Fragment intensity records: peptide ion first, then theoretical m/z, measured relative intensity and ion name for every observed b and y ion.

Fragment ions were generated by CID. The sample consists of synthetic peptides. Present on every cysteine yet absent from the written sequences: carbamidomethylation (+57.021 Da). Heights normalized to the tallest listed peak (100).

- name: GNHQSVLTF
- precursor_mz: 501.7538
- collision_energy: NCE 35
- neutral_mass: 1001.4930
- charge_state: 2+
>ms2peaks
m/z 166.086: 21 <y1>
m/z 267.134: 64 <y2>
m/z 309.131: 2 <b3>
m/z 380.218: 21 <y3>
m/z 416.222: 1 <y7^2>
m/z 419.214: 80 <b8^2>
m/z 437.189: 4 <b4>
m/z 473.243: 8 <y8^2>
m/z 479.286: 15 <y4>
m/z 524.221: 3 <b5>
m/z 566.318: 3 <y5>
m/z 623.290: 36 <b6>
m/z 694.377: 2 <y6>
m/z 736.374: 100 <b7>
m/z 837.421: 53 <b8>

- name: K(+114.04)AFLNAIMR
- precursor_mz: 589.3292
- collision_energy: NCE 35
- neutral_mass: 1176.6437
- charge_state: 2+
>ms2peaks
m/z 175.119: 3 <y1>
m/z 306.159: 14 <y2>
m/z 314.182: 26 <b2>
m/z 359.207: 1 <y6^2>
m/z 380.211: 2 <b6^2>
m/z 419.243: 12 <y3>
m/z 432.742: 4 <y7^2>
m/z 461.251: 33 <b3>
m/z 468.260: 2 <y8^2>
m/z 490.281: 14 <y4>
m/z 502.273: 1 <b8^2>
m/z 574.335: 21 <b4>
m/z 604.324: 31 <y5>
m/z 688.378: 7 <b5>
m/z 717.408: 45 <y6>
m/z 759.415: 7 <b6>
m/z 864.476: 100 <y7>
m/z 872.499: 11 <b7>
m/z 935.513: 13 <y8>
m/z 1003.539: 9 <b8>

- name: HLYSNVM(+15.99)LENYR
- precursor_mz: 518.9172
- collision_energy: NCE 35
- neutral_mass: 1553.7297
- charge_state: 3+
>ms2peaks
m/z 175.119: 2 <y1>
m/z 251.150: 2 <b2>
m/z 338.182: 11 <y2>
m/z 347.680: 15 <y5^2>
m/z 357.682: 20 <b6^2>
m/z 414.214: 4 <b3>
m/z 421.197: 52 <y6^2>
m/z 431.200: 100 <b7^2>
m/z 452.225: 18 <y3>
m/z 470.731: 25 <y7^2>
m/z 487.742: 34 <b8^2>
m/z 501.246: 9 <b4>
m/z 552.263: 14 <b9^2>
m/z 581.268: 41 <y4>
m/z 609.285: 6 <b10^2>
m/z 615.289: 34 <b5>
m/z 652.801: 1 <y10^2>
m/z 690.816: 5 <b11^2>
m/z 694.352: 64 <y5>
m/z 714.357: 45 <b6>
m/z 841.387: 22 <y6>
m/z 861.392: 18 <b7>
m/z 974.476: 1 <b8>

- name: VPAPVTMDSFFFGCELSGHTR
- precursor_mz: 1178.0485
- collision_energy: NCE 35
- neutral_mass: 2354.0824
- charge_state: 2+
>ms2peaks
m/z 365.218: 1 <b4>
m/z 413.226: 1 <y3>
m/z 464.287: 2 <b5>
m/z 470.247: 5 <y4>
m/z 557.279: 10 <y5>
m/z 565.334: 2 <b6>
m/z 670.363: 7 <y6>
m/z 696.375: 2 <b7>
m/z 772.851: 2 <y13^2>
m/z 799.406: 9 <y7>
m/z 811.402: 20 <b8>
m/z 895.885: 1 <y15^2>
m/z 898.434: 1 <b9>
m/z 946.409: 12 <y16^2>
m/z 959.436: 8 <y8>
m/z 1016.458: 38 <y9>
m/z 1044.469: 100 <y18^2>
m/z 1079.988: 27 <y19^2>
m/z 1128.514: 34 <y20^2>
m/z 1163.526: 25 <y10>
m/z 1192.571: 2 <b11>
m/z 1310.595: 31 <y11>
m/z 1339.639: 6 <b12>
m/z 1457.663: 12 <y12>
m/z 1544.695: 45 <y13>
m/z 1556.691: 1 <b14>
m/z 1659.722: 20 <y14>
m/z 1685.734: 3 <b15>
m/z 1790.762: 10 <y15>
m/z 1798.818: 3 <b16>
m/z 1885.850: 1 <b17>
m/z 1891.810: 13 <y16>
m/z 1990.879: 1 <y17>

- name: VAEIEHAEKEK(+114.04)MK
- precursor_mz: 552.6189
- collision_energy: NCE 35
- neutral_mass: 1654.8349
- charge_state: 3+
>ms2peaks
m/z 171.113: 5 <b2>
m/z 300.155: 3 <b3>
m/z 389.218: 1 <y5^2>
m/z 413.239: 1 <b4>
m/z 453.739: 1 <y6^2>
m/z 489.258: 2 <y7^2>
m/z 520.291: 18 <y3>
m/z 568.783: 1 <b10^2>
m/z 622.309: 16 <y9^2>
m/z 649.334: 2 <y4>
m/z 679.341: 34 <b6>
m/z 689.852: 1 <b11^2>
m/z 743.372: 100 <y11^2>
m/z 755.372: 5 <b12^2>
m/z 777.429: 1 <y5>
m/z 778.891: 38 <y12^2>
m/z 906.471: 1 <y6>

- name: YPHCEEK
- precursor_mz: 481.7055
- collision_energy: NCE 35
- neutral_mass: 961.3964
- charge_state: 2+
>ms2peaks
m/z 147.113: 3 <y1>
m/z 261.123: 5 <b2>
m/z 276.155: 8 <y2>
m/z 344.131: 2 <b5^2>
m/z 351.647: 100 <y5^2>
m/z 398.182: 3 <b3>
m/z 400.174: 13 <y6^2>
m/z 405.198: 2 <y3>
m/z 558.213: 6 <b4>
m/z 565.229: 5 <y4>
m/z 687.255: 7 <b5>
m/z 702.288: 8 <y5>
m/z 799.340: 2 <y6>
m/z 816.298: 2 <b6>

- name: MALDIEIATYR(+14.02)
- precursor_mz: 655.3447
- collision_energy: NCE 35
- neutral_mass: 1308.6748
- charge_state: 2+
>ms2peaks
m/z 189.135: 3 <y1>
m/z 203.085: 3 <b2>
m/z 316.169: 10 <b3>
m/z 352.198: 12 <y2>
m/z 383.708: 2 <y6^2>
m/z 431.196: 17 <b4>
m/z 453.246: 33 <y3>
m/z 497.764: 7 <y8^2>
m/z 524.283: 43 <y4>
m/z 544.280: 31 <b5>
m/z 554.306: 15 <y9^2>
m/z 589.824: 6 <y10^2>
m/z 637.367: 100 <y5>
m/z 673.323: 15 <b6>
m/z 766.409: 61 <y6>
m/z 786.407: 19 <b7>
m/z 857.444: 16 <b8>
m/z 879.493: 15 <y7>
m/z 958.491: 7 <b9>
m/z 994.520: 24 <y8>
m/z 1107.604: 13 <y9>
m/z 1121.555: 3 <b10>
m/z 1178.642: 2 <y10>